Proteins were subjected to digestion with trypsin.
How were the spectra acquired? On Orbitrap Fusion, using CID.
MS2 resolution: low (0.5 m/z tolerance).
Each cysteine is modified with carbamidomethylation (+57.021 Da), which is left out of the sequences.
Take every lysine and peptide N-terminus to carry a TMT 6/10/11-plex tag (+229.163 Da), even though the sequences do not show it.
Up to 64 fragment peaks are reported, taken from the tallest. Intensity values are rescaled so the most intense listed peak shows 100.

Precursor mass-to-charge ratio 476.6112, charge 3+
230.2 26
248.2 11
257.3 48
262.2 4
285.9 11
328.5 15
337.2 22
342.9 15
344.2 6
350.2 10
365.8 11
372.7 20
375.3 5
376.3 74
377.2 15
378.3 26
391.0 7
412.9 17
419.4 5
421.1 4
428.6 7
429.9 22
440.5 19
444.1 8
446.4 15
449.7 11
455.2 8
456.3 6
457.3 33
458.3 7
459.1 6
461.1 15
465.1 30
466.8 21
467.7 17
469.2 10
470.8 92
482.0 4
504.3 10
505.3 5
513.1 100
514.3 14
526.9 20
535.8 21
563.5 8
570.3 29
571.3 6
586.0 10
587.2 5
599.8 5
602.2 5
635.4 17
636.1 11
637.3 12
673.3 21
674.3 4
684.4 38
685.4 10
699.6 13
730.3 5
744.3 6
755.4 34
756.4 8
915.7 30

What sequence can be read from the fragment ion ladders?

For the precursor at m/z 476.6112 in charge state 3+, the neutral mass is 1426.812 Da.

Starting from water plus a proton (19.018), the y series reads from the C-terminus:
y1 376.3: +357.3 = K(+229.16)
y2 513.1: +136.8 = H
y3 673.3: +160.2 = C(+57.02)
y4 744.3: +71.0 = A
From the last y ion up to MH+: 683.5 = perhaps K(+229.16) + P, after taking off the terminal +229.16 (order unknown)

b series from the N-terminal end, starting value H+ (1.007):
b1 344.2: +343.2 = N with the terminal +229.16
b2 457.3: +113.1 = L/I
b3 570.3: +113.0 = L/I
b4 684.4: +114.1 = N
b5 755.4: +71.0 = A
What is left from the last b ion to MH+ less water: 654.4 = a gap (residues unknown)

The assignment is NLINACHK, and calculation gives its mass as 1426.812 Da. Telling L from I takes more than these masses.

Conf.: 99%
Explained peaks:
513.1,y_2
470.8,parent-18^3
376.3,y_1
257.3,y_2^2
684.4,b_4
755.4,b_5
457.3,b_2
570.3,b_3
378.3,b_5^2
337.2,y_3^2
429.9,y_5^2
673.3,y_3
372.7,y_4^2
526.9,b_7^2
342.9,b_4^2
377.2,y_1 isotope
514.3,y_2 isotope
685.4,b_4 isotope
756.4,b_5 isotope
344.2,b_1
744.3,y_4
571.3,b_3 isotope
674.3,y_3 isotope